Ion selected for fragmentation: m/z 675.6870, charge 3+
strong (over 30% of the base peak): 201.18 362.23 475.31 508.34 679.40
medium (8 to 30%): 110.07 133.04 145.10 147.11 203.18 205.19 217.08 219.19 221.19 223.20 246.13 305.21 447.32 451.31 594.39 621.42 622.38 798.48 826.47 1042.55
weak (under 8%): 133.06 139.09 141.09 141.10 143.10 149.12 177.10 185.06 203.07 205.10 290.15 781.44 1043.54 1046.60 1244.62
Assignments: {"133.04": "immonium C(cam)", "177.10": "int FG-CO", "185.06": "int DS-H2O", "203.07": "int DS", "205.10": "int FG", "217.08": "int TD", "305.21": "tag ion", "362.23": "b1", "447.32": "a2", "451.31": "y1", "475.31": "b2", "508.34": "y2", "594.39": "a3", "621.42": "y3", "622.38": "b3", "679.40": "b4", "781.44": "y4", "798.48": "a5", "826.47": "b5", "1042.55": "b7", "1244.62": "b9"}
Shortlist:
  [iTRAQ8plex]-GIFGFTDSDC[Carbamidomethyl]IGK[iTRAQ8plex] (0.99)
Modified residues: an iTRAQ 8-plex tag on the N-terminus, carbamidomethylation on C10 and an iTRAQ 8-plex tag on K13; Elemental formula: C76[13C]14H141N21[15N]2O27S; Explained intensity: 70%; Cleavages seen: 10 of 12; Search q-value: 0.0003

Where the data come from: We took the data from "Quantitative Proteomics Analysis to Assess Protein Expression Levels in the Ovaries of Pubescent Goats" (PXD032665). The analysed material came from Capra hircus. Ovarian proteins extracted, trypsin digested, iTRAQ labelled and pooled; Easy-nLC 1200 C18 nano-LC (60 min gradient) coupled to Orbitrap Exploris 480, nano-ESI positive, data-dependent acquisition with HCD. Recorded for this sample: strain: Anhui white goat; material: ovary; itraq mix: prepubertal and pubertal ovaries. Digest: trypsin.